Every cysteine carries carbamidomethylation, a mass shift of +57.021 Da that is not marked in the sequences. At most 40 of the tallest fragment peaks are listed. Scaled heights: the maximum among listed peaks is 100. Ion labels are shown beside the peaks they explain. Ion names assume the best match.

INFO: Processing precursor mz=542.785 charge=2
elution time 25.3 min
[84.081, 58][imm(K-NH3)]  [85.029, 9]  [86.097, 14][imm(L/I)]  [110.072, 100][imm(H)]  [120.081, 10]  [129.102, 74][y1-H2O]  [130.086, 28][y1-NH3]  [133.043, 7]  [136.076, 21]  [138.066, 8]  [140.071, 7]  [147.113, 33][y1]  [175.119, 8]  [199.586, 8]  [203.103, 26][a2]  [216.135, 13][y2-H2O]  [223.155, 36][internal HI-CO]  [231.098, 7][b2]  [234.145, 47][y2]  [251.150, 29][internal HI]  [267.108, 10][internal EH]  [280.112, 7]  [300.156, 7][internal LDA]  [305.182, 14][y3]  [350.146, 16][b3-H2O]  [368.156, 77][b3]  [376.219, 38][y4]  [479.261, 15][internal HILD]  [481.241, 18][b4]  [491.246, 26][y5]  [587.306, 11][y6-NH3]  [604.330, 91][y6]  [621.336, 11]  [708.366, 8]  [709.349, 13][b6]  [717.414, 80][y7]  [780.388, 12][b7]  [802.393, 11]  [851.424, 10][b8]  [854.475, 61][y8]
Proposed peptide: TEHILDAASK [very high]
Elemental formula: C46H77N13O17; Calculated mass: 1083.5560 Da; Share of listed intensity explained: 89%; Bonds covered: 8 of 9; Organism: Schistosoma mansoni; Stretches of unproven order: T1-E2

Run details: Sampled organism(s): Schistosoma mansoni. Protein cleavage by trypsin.